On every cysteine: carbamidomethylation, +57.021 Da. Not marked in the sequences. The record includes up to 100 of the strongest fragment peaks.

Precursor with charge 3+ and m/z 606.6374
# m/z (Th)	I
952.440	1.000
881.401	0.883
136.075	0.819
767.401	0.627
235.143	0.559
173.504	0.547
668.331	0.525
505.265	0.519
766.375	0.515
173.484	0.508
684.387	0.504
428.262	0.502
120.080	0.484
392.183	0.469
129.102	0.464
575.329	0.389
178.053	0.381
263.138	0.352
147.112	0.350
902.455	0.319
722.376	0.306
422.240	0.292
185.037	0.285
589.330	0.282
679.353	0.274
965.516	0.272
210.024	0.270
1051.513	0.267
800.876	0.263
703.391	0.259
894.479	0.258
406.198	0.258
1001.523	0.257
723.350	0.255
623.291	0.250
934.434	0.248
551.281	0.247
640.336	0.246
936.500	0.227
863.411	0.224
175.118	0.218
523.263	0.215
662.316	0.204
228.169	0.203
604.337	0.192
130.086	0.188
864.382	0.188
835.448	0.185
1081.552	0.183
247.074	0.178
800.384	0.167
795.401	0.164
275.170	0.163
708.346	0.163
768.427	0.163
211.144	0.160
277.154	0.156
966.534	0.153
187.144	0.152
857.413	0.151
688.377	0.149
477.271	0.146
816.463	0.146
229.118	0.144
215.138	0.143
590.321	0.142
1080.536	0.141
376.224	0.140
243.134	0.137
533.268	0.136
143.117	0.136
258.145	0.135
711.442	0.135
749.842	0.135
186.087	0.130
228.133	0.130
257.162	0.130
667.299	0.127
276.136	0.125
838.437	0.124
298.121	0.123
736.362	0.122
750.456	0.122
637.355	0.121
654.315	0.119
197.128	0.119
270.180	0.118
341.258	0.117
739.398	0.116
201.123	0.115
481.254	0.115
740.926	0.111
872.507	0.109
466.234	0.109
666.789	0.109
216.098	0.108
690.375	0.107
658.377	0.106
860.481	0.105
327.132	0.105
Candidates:
* YVELYVVADSQEFQK (almost certain)
Share of listed intensity explained: 45%; Cleavages seen: 13 of 14; From protein: Disintegrin and metalloproteinase domain-containing protein 8 (Adam8, Q05910); Location: 197-211; Species: Mus musculus; Observed mass: 1816.890 Da; Order not shown by the fragments: Y1-V2
Assignments:
y1 147.11
y2 275.17
y3 422.24
y4 551.28
y5 679.35
y6 766.38
y7 881.40
y8 952.44
y9 1051.51
b2 263.14
b3 392.18
b4 505.27
b5 668.33
b6 767.40
y1-H2O 129.10
y1-NH3 130.09
y2-H2O 257.16
y2-NH3 258.15
y4-H2O 533.27
y5-NH3 662.32
y7-NH3 864.38
y8-H2O 934.43
a2 235.14
a4 477.27
a5 640.34
internal-VVA 270.18
internal-LYV 376.22
internal-ELY 406.20
imm(F) 120.08
imm(Y) 136.08

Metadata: Taxonomy: Mus musculus. Cells lysed in 4% sodium deoxycholate, reduced with DTT, alkylated with iodoacetamide, trypsin digested overnight, SDC removed by TFA precipitation, desalted on Oasis HLB µElution plate; LC-MS/MS on Orbitrap Fusion Lumos. Peptides were generated by digestion with trypsin. MS instrument: Orbitrap Fusion Lumos | fragmentation: HCD.